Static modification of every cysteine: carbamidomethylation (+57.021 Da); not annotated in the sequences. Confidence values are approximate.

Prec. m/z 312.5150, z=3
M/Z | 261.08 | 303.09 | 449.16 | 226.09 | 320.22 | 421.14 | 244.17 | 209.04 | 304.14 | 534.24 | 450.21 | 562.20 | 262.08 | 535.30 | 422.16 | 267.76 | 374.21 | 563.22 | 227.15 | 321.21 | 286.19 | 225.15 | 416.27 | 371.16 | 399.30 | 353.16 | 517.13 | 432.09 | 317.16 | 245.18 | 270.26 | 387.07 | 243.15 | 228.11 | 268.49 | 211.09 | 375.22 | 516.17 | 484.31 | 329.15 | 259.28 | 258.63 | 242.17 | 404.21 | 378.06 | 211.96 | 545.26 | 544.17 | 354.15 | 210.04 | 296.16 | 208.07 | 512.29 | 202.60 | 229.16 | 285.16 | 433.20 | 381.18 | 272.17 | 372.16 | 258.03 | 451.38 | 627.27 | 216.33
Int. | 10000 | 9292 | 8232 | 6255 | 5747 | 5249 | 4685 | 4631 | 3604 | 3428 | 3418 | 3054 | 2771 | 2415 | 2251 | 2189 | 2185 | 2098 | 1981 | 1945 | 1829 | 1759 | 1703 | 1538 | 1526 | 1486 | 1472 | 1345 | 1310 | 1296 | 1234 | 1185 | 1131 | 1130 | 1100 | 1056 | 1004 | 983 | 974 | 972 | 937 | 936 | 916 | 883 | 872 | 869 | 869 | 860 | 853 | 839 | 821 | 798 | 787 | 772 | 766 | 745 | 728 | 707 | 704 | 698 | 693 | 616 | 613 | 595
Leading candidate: YRELINK - 90%
Modified residues: none | Explained intensity: 43% | Cleavages seen: 4 of 6 | Protein match: Small ribosomal subunit protein uS15 (rpsO, P21473) | Taxon: Bacillus subtilis | Order not fixed by the main ion series: Y1-R2, N6-K7
Annotated peaks: 261.08 y2 +NK, 374.21 y3 +I, 244.17 y4^2 +L, 320.22 b2 +YR, 449.16 b3 +E, 225.15 b3^2, 562.20 b4 +L, 243.15 y2-18, 303.09 b2-17, 432.09 b3-17, 421.14 a3, 450.21 b3 iso1

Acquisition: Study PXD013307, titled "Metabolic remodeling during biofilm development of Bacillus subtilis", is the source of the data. Sample origin: Bacillus subtilis subsp. subtilis NCIB 3610 = ATCC 6051 = DSM 10. Experimental condition: strain: NCIB 3610; material: pellicle biofilm cells; time: 28 h. For digestion, trypsin was used. Precursors were fragmented using HCD. Fragment m/z values are accurate only to about 0.5.